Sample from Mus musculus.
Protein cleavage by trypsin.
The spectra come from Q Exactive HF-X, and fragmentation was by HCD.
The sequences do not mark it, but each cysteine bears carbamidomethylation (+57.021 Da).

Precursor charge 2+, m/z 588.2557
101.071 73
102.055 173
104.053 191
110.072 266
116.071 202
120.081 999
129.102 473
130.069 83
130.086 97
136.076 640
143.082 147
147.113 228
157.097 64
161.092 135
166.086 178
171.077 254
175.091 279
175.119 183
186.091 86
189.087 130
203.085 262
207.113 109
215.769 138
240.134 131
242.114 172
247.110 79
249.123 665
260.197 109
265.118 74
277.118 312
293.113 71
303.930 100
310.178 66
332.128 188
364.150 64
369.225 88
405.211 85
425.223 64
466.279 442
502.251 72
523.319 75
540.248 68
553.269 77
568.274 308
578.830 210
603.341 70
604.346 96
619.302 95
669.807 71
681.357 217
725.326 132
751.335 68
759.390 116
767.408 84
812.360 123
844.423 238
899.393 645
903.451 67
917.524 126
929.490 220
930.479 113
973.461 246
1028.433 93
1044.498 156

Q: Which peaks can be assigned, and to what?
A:
101.071  imm. Q
102.055  imm. E
104.053  imm. M
120.081  imm. F
129.102  y1-H2O
130.086  y1-NH3
147.113  y1
249.123  a2
277.118  b2
364.150  b3
425.223  y3
540.248  y4
725.326  y6
812.360  y7
899.393  y8
1028.433  y9

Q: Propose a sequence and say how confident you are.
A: FESSGQDMFK [99%]

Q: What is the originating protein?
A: Thyroid hormone receptor interactor 11 (Trip11, B2RY51), residues 1144 to 1153.

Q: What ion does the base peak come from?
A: The ion imm. F accounts for m/z 120.081: the immonium ion of phenylalanine.